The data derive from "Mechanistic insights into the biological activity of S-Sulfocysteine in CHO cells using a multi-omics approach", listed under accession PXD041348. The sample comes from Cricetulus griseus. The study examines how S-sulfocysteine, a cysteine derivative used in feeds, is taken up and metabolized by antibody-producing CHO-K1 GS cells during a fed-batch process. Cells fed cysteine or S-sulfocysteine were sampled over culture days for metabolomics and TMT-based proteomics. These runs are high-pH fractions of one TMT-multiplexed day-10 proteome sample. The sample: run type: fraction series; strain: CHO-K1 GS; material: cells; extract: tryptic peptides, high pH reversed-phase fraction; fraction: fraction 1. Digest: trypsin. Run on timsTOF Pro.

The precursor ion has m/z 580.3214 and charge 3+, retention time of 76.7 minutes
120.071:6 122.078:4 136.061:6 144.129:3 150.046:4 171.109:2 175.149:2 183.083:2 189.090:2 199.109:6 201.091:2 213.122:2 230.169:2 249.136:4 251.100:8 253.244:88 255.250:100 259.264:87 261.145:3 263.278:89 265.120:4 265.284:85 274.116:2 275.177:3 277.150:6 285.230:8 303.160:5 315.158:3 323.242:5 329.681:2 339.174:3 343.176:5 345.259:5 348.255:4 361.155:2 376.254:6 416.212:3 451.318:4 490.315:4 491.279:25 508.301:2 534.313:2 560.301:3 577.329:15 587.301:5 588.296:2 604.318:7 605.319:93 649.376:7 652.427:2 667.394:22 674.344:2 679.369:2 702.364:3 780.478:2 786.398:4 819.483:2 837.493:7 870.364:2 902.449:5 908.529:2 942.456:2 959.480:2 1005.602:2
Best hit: [TMTpro]-ADNPEAGLSEK[TMTpro] (99%)
Modifications: a TMTpro tag on the N-terminus and a TMTpro tag on K11; Elemental formula: C62[13C]14H125N15[15N]4O26; Calculated mass: 1737.9394 Da; Intensity explained: 26%; Bonds covered: 9 of 10; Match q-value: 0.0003; Source protein: DNA excision repair protein ERCC-6-like (Ercc6l, G3I0H1); Position in protein: 342-352; Observed mass: 1737.942 Da
Assigned peaks:
348.255  a1
376.254  b1
451.318  y1
491.279  b2
577.329  a3
587.301  b3-H2O
588.296  b3-NH3
605.319  b3
649.376  y3-H2O
667.394  y3
702.364  b4
780.478  y4
819.483  y5-H2O
837.493  y5
902.449  b6
908.529  y6
942.456  b7-NH3
959.480  b7